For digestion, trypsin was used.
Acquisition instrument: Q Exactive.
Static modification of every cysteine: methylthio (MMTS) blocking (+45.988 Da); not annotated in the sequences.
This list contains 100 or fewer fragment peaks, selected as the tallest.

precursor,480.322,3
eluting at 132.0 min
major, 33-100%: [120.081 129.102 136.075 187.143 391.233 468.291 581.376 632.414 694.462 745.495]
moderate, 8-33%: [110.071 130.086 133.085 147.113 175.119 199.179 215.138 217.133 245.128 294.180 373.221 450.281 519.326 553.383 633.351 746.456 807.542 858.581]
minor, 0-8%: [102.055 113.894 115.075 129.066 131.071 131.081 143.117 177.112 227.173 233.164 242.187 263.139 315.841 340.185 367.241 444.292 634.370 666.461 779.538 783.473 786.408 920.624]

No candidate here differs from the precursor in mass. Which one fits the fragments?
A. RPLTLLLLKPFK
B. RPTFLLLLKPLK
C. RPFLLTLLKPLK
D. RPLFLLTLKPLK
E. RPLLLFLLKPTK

Candidate A: RPLTLLLLKPFK. Compare the matched b and y ions: 13 for A, 1 for B, 1 for C, 2 for D and 2 for E.

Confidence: 99%
Fragment matches: {"120.08": "immonium F", "129.10": "y1-H2O", "130.09": "y1-NH3", "147.11": "y1", "175.12": "b3-H2O 2+", "187.14": "int(LT-CO)", "199.18": "int(LL-CO)", "215.14": "int(LT)", "217.13": "int(PF-CO)", "227.17": "int(LL)", "242.19": "int(LK)", "245.13": "int(PF)", "294.18": "y2", "367.24": "b3", "373.22": "y3-H2O", "391.23": "y3", "450.28": "b4-H2O", "468.29": "b4", "519.33": "y4", "553.38": "a5", "581.38": "b5", "632.41": "y5", "666.46": "a6", "694.46": "b6", "745.50": "y6", "807.54": "b7", "858.58": "y7", "920.62": "b8"}